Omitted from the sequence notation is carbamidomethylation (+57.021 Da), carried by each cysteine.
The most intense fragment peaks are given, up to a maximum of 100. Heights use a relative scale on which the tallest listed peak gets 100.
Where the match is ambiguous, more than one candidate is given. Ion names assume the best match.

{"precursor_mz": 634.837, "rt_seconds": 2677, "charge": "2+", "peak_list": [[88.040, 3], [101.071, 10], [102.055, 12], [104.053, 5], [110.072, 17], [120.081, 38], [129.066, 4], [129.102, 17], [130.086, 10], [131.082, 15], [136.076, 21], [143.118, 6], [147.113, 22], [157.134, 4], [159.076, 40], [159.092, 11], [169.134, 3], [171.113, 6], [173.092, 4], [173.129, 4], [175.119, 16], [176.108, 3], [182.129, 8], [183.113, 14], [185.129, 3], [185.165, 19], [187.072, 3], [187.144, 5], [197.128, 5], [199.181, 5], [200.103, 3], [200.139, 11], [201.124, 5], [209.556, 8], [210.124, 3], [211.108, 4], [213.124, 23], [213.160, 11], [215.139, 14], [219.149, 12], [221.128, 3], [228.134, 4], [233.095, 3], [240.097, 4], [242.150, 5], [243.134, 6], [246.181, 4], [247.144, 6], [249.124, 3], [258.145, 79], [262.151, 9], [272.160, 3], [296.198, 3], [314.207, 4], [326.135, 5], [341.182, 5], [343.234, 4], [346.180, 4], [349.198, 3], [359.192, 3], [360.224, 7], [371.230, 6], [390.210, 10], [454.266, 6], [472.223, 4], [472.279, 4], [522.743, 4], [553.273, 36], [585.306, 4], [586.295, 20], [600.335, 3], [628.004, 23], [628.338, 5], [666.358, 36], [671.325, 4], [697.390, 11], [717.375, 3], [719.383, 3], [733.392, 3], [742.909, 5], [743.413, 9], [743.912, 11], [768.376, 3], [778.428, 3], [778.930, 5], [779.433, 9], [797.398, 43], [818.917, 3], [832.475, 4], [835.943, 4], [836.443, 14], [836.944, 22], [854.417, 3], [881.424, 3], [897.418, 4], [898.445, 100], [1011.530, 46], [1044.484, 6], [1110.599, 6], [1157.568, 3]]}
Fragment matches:
101.071 imm. Q
104.053 imm. M
131.082 a2
136.076 imm. Y
143.118 internal AV-CO
159.076 b2
171.113 internal AV
175.119 y1
185.165 internal VI-CO
187.144 internal IT-CO
197.128 internal IT-H2O
213.160 internal VI
215.139 internal IT
233.095 internal TM
258.145 b3
262.151 y2
296.198 internal VIT-H2O
314.207 internal VIT
343.234 a4
346.180 internal ITM
371.230 b4
390.210 y3
454.266 b5-H2O
472.279 b5
553.273 y4
585.306 b6-H2O
666.358 y5
797.398 y6
881.424 y7-NH3
898.445 y7
1011.530 y8
1110.599 y9
Interpretation: SAVITMLYQSR
Match confidence: 0.99
Other possibilities: n/a
Observed mass: 1267.659 Da

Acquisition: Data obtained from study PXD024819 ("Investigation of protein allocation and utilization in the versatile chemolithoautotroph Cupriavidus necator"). In terms of species, the sample is from Cupriavidus necator H16. Conditions of this sample: strain: H16 (DSM 428); genome: GCA_000009285.2; material: whole cells; setting: chemostat steady state; medium: minimal medium, ammonium limitation (fructose carbon source); dilution rate: 0.20 per hour. Protease for the digest: trypsin. Spectra from Q Exactive HF, fragmentation method HCD.